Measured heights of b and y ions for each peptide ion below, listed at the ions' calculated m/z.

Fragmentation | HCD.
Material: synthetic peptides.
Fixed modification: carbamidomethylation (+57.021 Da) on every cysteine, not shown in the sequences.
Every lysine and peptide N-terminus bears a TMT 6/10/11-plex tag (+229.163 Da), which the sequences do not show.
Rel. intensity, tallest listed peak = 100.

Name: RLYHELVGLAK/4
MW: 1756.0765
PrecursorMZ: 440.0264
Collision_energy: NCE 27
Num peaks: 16
224.160 6 y2++
280.702 2 y3++
310.178 4 b5+++
347.873 5 b6+++
376.276 42 y1
380.896 1 b7+++
399.903 6 b8+++
400.242 7 b4++
447.313 66 y2
464.764 37 b5++
521.306 43 b6++
560.397 4 y3
570.840 18 b7++
599.351 100 b8++
617.418 15 y4
655.893 15 b9++

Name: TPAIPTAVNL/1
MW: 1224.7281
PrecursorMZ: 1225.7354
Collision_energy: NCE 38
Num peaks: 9
246.145 4 y2
331.218 59 b1
428.271 3 b2
499.308 100 b3
612.392 39 b4
614.351 5 y6
709.445 1 b5
810.492 3 b6
881.529 3 b7

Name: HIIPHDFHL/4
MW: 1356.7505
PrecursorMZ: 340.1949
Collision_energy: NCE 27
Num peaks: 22
132.102 16 y1
184.118 26 b1++
240.660 7 b2++
269.161 23 y2
276.508 11 b5+++
297.202 10 b3++
314.850 6 b6+++
334.661 17 y5++
345.729 3 b4++
367.229 100 b1
383.188 41 y6++
409.559 3 b8+++
414.258 5 b5++
416.229 8 y3
439.730 5 y7++
471.772 25 b6++
480.313 63 b2
531.256 15 y4
545.306 3 b7++
593.397 45 b3
668.315 7 y5
765.368 8 y6

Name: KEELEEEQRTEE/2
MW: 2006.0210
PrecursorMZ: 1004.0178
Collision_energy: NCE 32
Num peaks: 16
587.428 52 b1
662.310 100 y5
716.471 30 b2
737.396 17 b8++
791.353 41 y6
815.446 72 b9++
845.513 30 b3
920.396 45 y7
930.491 99 b11++
1049.438 10 y8
1087.640 44 b5
1162.522 32 y9
1216.682 36 b6
1291.565 17 y10
1345.725 50 b7
1420.607 18 y11

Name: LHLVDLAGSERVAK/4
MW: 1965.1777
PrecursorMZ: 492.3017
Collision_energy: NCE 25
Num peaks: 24
240.660 9 b2++
297.202 27 b3++
343.254 2 b1
346.736 17 b4++
351.745 2 y4++
376.276 6 y1
387.238 1 y9+++
404.250 42 b5++
447.313 3 y2
459.782 3 y6++
460.792 12 b6++
474.275 3 b11+++
480.313 36 b2
488.293 41 y7++
496.311 8 b7++
523.811 47 y8++
524.821 7 b8++
546.381 1 y3
580.353 27 y9++
593.397 14 b3
637.867 100 y10++
687.401 31 y11++
743.943 2 y12++
807.493 4 b5